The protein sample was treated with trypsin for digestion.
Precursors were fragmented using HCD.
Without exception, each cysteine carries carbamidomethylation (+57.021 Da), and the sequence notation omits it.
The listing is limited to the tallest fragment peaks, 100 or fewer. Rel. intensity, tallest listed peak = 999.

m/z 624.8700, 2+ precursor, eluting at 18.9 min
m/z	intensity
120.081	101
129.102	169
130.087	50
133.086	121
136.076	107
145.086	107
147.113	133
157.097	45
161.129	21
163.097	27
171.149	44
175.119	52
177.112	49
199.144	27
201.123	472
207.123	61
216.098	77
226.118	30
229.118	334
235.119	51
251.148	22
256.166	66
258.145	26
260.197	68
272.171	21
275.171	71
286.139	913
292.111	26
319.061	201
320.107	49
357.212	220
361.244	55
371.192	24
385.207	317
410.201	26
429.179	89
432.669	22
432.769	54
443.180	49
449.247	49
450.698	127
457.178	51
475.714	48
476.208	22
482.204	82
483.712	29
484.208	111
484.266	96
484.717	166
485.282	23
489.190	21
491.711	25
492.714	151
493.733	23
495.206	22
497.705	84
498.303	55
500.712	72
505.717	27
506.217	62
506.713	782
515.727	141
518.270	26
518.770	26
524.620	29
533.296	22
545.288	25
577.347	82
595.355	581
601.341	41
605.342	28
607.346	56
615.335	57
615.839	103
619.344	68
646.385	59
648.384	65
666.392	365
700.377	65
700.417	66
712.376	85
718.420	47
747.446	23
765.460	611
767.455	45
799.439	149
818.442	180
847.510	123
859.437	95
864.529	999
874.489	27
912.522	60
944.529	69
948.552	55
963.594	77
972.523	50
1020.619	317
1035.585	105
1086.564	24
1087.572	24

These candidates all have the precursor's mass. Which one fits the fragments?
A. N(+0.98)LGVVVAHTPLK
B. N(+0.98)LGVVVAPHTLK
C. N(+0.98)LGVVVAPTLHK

Option: B; peptide: N(+0.98)LGVVVAPHTLK. How many b and y ions match? 12 for A, 14 for B and 12 for C.

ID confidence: secure, 99%
Fragment annotation: y(1) (147.113), y(2) (260.197), y(3) (361.244), y(4) (498.303), y(5) (595.355), y(6) (666.392), y(7) (765.460), y(8) (864.529), y(8)²⁺ (432.769), y(9) (963.594), y(10) (1020.619), b(2) (229.118), b(3) (286.139), b(4) (385.207), y(1)-H2O (129.102), y(1)-NH3 (130.087), y(5)-H2O (577.347), y(6)-H2O (648.384), y(7)-H2O (747.446), y(8)-NH3 (847.510), a(2) (201.123), a(3) (258.145), a(4) (357.212), int(GV) (157.097), int(VV-CO) (171.149), int(VV) (199.144), int(PH-CO) (207.123), int(PH) (235.119), int(GVV) (256.166), int(PHTL) (449.247)